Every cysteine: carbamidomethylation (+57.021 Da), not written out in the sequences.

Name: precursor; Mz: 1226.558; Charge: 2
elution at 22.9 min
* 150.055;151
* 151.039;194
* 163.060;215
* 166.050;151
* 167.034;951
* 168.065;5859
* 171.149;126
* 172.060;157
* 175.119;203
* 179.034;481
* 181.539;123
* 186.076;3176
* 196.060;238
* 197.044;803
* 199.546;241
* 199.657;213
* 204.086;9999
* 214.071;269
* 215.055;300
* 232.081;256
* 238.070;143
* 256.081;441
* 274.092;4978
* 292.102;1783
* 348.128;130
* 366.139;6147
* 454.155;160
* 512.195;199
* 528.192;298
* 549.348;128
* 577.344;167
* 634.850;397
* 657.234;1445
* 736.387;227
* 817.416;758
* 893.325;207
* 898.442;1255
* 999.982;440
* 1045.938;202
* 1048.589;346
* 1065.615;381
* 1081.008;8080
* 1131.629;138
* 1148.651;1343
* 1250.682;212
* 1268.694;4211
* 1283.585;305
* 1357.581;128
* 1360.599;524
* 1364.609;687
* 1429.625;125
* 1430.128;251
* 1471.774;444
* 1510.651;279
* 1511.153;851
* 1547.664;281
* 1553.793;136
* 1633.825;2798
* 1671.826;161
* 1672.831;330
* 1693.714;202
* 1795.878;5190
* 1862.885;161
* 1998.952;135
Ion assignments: 168.065 oxonium HexNAc-2H2O, 171.149 a2, 175.119 y1, 186.076 oxonium HexNAc-H2O, 204.086 oxonium HexNAc, 274.092 oxonium NeuAc-H2O, 292.102 oxonium NeuAc, 366.139 oxonium HexHexNAc, 528.192 oxonium Hex2HexNAc, 549.348 a6, 577.344 b6, 634.850 Y1++, 657.234 oxonium HexHexNAcNeuAc, 736.387 y7-H2O, 817.416 Y3++, 898.442 Y4++, 1065.615 Y0, 1268.694 Y1, 1471.774 Y2, 1633.825 Y3, 1795.878 Y4
Ranked matches:
#1 VVLGAHNLSR, glycosylated (about 1386 Da of glycan, composition uncertain) [high]

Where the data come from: Proteolysis was carried out with trypsin. Fragmentation mode: HCD.